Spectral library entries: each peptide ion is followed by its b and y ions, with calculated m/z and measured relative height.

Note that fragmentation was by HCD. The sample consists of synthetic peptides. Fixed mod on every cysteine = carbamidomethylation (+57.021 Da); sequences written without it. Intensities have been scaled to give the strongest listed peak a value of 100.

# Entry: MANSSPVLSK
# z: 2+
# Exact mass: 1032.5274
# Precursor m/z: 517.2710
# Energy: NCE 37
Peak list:
147.113,32 <y1>
203.085,61 <b2>
234.145,43 <y2>
272.179,6 <y5(2+)>
317.128,12 <b3>
347.229,60 <y3>
404.160,2 <b4>
446.297,7 <y4>
491.192,1 <b5>
543.350,100 <y5>
630.382,31 <y6>
687.313,1 <b7>
717.414,35 <y7>
831.457,45 <y8>
902.494,31 <y9>

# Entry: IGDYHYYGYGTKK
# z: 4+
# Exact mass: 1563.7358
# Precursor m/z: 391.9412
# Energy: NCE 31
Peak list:
147.113,20 <y1>
171.113,4 <b2>
188.631,2 <y3(2+)>
217.142,15 <y4(2+)>
275.208,24 <y2>
286.140,3 <b3>
298.674,13 <y5(2+)>
327.184,8 <y6(2+)>
372.854,5 <y9(3+)>
375.166,1 <b6(2+)>
376.255,12 <y3>
408.716,4 <y7(2+)>
427.208,3 <y10(3+)>
433.277,100 <y4>
465.551,5 <y11(3+)>
484.558,9 <y12(3+)>
490.248,5 <y8(2+)>
558.777,25 <y9(2+)>
596.340,30 <y5>
640.309,13 <y10(2+)>
653.362,52 <y6>
697.822,6 <y11(2+)>
816.425,17 <y7>
979.488,21 <y8>
1116.547,1 <y9>

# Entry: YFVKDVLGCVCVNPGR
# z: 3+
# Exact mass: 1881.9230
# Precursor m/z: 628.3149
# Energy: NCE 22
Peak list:
311.139,12 <b2>
329.193,23 <y3>
351.671,28 <y6(2+)>
401.205,19 <y7(2+)>
443.236,44 <y4>
481.221,12 <y8(2+)>
509.731,5 <y9(2+)>
541.771,26 <b9(2+)>
542.305,41 <y5>
566.273,5 <y10(2+)>
591.305,11 <b10(2+)>
671.320,13 <b11(2+)>
702.335,100 <y6>
737.369,10 <y13(2+)>
752.398,10 <b6>
777.876,5 <b13(2+)>
786.903,40 <y14(2+)>
801.404,26 <y7>
860.437,11 <y15(2+)>
865.482,24 <b7>
922.503,10 <b8>
1018.456,4 <y9>
1082.534,26 <b9>
1181.602,16 <b10>

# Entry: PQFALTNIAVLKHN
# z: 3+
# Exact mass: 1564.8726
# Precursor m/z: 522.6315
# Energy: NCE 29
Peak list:
133.061,26 <y1>
226.119,54 <b2>
270.120,70 <y2>
305.687,17 <y5(2+)>
341.206,20 <y6(2+)>
373.187,19 <b3>
398.215,25 <y3>
444.224,29 <b4>
454.769,12 <y8(2+)>
511.299,48 <y4>
557.308,43 <b5>
610.367,66 <y5>
658.356,25 <b6>
670.888,65 <y12(2+)>
681.404,100 <y6>
717.417,25 <b13(2+)>
772.399,97 <b7>
794.488,23 <y7>
885.483,19 <b8>
1009.579,14 <y9>

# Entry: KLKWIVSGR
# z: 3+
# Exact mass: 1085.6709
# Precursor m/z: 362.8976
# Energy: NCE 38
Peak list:
175.119,39 <y1>
232.140,11 <y2>
242.186,15 <b2>
319.172,100 <y3>
370.281,4 <b3>
418.241,89 <y4>
423.253,1 <y7(2+)>
428.276,12 <b7(2+)>
531.325,23 <y5>
556.361,3 <b4>
669.445,2 <b5>
717.404,18 <y6>

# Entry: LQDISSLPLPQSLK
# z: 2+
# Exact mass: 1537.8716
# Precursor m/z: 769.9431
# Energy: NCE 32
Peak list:
147.113,4 <y1>
242.150,40 <b2>
260.197,2 <y2>
347.229,10 <y3>
357.177,72 <b3>
391.742,1 <y7(2+)>
470.261,7 <b4>
475.287,1 <y4>
557.293,3 <b5>
572.340,93 <y5>
644.325,5 <b6>
685.424,4 <y6>
757.409,2 <b7>
782.477,100 <y7>
895.561,13 <y8>
982.593,20 <y9>
1069.625,52 <y10>
1182.709,10 <y11>
1297.736,36 <y12>

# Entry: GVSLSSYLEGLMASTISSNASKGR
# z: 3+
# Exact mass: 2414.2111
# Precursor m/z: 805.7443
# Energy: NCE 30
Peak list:
157.097,15 <b2>
175.119,7 <y1>
244.129,32 <b3>
655.330,11 <y13(2+)>
740.383,26 <y15(2+)>
804.904,39 <y16(2+)>
861.446,48 <y17(2+)>
919.496,14 <y9>
942.978,38 <y18(2+)>
986.494,53 <y19(2+)>
1020.543,30 <y10>
1030.010,100 <y20(2+)>
1107.575,35 <y11>
1178.612,26 <y12>
1309.653,16 <y13>

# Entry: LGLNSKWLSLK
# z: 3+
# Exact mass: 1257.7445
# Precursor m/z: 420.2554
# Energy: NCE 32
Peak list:
147.113,70 <y1>
171.113,47 <b2>
260.197,24 <y2>
284.197,2 <b3>
323.700,2 <y5(2+)>
347.229,51 <y3>
387.747,6 <y6(2+)>
398.240,2 <b4>
431.263,16 <y7(2+)>
460.313,32 <y4>
485.272,3 <b5>
488.285,47 <y8(2+)>
500.285,8 <b9(2+)>
544.827,18 <y9(2+)>
573.338,100 <y10(2+)>
646.392,69 <y5>
774.487,24 <y6>
799.446,10 <b7>
861.519,45 <y7>
975.562,39 <y8>
999.562,5 <b9>

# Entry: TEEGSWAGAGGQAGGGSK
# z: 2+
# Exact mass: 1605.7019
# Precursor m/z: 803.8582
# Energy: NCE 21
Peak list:
147.113,3 <y1>
231.098,16 <b2>
234.145,2 <y2>
291.166,4 <y3>
348.188,5 <y4>
360.140,13 <b3>
405.209,14 <y5>
417.162,5 <b4>
476.246,10 <y6>
504.194,13 <b5>
552.265,2 <y13(2+)>
604.305,3 <y7>
624.292,2 <y15(2+)>
661.326,13 <y8>
688.813,41 <y16(2+)>
690.273,17 <b6>
718.348,47 <y9>
753.334,3 <y17(2+)>
761.310,27 <b7>
789.385,18 <y10>
818.332,5 <b8>
846.406,100 <y11>
889.369,15 <b9>
917.444,67 <y12>
946.390,4 <b10>
1003.412,2 <b11>
1103.523,23 <y13>
1131.470,4 <b12>
1190.555,7 <y14>
1202.507,5 <b13>
1247.576,16 <y15>
1376.619,7 <y16>
1460.604,2 <b17>

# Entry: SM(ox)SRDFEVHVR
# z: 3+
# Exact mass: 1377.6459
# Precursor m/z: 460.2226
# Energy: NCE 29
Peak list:
175.119,26 <y1>
206.127,51 <y3(2+)>
235.075,6 <b2>
255.661,36 <y4(2+)>
274.187,35 <y2>
297.121,2 <b5(2+)>
370.655,4 <b6(2+)>
393.716,12 <y6(2+)>
411.246,100 <y3>
435.177,6 <b7(2+)>
510.315,49 <y4>
553.240,1 <b9(2+)>
572.797,64 <y9(2+)>
593.235,15 <b5>
639.357,16 <y5>
646.314,9 <y10(2+)>
740.303,12 <b6>
786.426,2 <y6>
869.346,36 <b7>
901.453,1 <y7>
968.414,7 <b8>

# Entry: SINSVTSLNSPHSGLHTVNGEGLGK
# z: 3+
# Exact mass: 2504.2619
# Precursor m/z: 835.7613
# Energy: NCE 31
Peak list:
147.113,3 <y1>
159.113,2 <y3(2+)>
201.123,37 <b2>
204.134,9 <y2>
315.166,25 <b3>
317.218,4 <y3>
374.240,19 <y4>
402.198,28 <b4>
501.267,3 <b5>
506.265,2 <y10(2+)>
560.304,10 <y6>
591.317,1 <y12(2+)>
602.314,4 <b6>
634.833,3 <y13(2+)>
674.347,16 <y7>
689.346,1 <b7>
703.363,8 <y14(2+)>
751.889,30 <y15(2+)>
773.415,7 <y8>
795.405,16 <y16(2+)>
852.427,32 <y17(2+)>
874.463,11 <y9>
908.969,17 <y18(2+)>
916.469,1 <b18(2+)>
916.473,1 <b9>
952.485,40 <y19(2+)>
1003.008,100 <y20(2+)>
1003.505,83 <b10>
1011.522,11 <y10>
1052.543,18 <y21(2+)>
1096.059,17 <y22(2+)>
1124.606,2 <y11>
1153.080,24 <y23(2+)>
1181.627,7 <y12>
1268.659,7 <y13>
1405.718,4 <y14>
1502.771,10 <y15>
1589.803,2 <y16>
1631.814,2 <b16>
1703.846,2 <y17>

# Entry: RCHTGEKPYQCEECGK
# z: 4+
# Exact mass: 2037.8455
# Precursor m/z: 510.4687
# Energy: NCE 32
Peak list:
147.113,32 <y1>
159.073,13 <b2(2+)>
204.134,53 <y2>
227.603,48 <b3(2+)>
278.126,30 <b4(2+)>
306.637,11 <b5(2+)>
364.165,50 <y3>
377.178,12 <b9(3+)>
391.644,18 <y6(2+)>
435.206,22 <b7(2+)>
454.198,93 <b3>
473.208,19 <b11(3+)>
493.208,47 <y4>
516.222,15 <b12(3+)>
565.264,15 <b9(2+)>
622.250,62 <y5>
629.293,39 <b10(2+)>
649.779,17 <y10(2+)>
714.300,20 <y11(2+)>
742.811,63 <y12(2+)>
773.830,17 <b12(2+)>
782.281,100 <y6>
793.335,24 <y13(2+)>
838.351,21 <b13(2+)>
1170.455,19 <y9>